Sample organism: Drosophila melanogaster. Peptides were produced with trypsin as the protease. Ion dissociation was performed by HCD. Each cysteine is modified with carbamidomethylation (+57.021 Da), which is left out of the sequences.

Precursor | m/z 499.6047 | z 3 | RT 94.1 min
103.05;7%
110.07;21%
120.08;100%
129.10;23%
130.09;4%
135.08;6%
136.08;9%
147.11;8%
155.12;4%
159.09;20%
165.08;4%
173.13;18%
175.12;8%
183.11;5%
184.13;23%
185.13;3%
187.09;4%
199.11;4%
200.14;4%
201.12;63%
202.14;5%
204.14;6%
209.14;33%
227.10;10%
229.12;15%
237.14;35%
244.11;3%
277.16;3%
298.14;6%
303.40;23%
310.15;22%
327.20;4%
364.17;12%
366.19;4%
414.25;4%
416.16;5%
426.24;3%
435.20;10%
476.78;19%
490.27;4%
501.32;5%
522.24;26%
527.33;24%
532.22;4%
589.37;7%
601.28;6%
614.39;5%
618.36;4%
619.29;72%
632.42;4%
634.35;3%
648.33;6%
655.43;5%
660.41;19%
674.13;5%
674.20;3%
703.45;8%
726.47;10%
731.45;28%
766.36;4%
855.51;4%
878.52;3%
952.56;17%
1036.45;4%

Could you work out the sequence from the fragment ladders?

The precursor, m/z 499.6047 with charge state 3+, has neutral mass 1495.792 Da.

From the C-terminus, the y series, with water plus one proton (19.018) as its origin:
y1 147.11: +128.09 = K
y2 204.14: +57.03 = G
y3 364.17: +160.03 = C(+57.02)
y4 435.20: +71.03 = A
y5 522.24: +87.04 = S
y6 619.29: +97.05 = P
y7 766.36: +147.07 = F
Interval from the last y ion to the full peptide (MH+): 730.44 = residues not identified by this step

In the b series, reading runs from the N-terminus and begins at a proton (1.007):
b? 589.37: +588.36 = residues not identified by this step
b? 660.41: +71.04 = A
b? 731.45: +71.04 = A
b? 878.52: +147.07 = F

Reading, N- to C-terminus: [gap 588.36]AAFPSACGK (unresolved stretches are given as masses).

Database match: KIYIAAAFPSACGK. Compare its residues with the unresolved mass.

- KIYIA: calculated 588.364, observed 588.36
Calculated mass 1495.786 Da; observed 1495.792 Da.

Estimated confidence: almost certain, 99%
Labelled peaks: 120.08 imm F, 129.10 y1-H2O+, 130.09 y1-NH3+, 136.08 imm Y, 147.11 y1+, 185.13 int IA, 204.14 y2+, 277.16 int IY, 310.15 y6++, 327.20 int IAAA, 364.17 y3+, 416.16 int PSAC, 435.20 y4+, 522.24 y5+, 589.37 b5+, 601.28 y6-H2O+, 619.29 y6+, 632.42 a6+, 660.41 b6+, 703.45 a7+, 731.45 b7+, 766.36 y7+, 878.52 b8+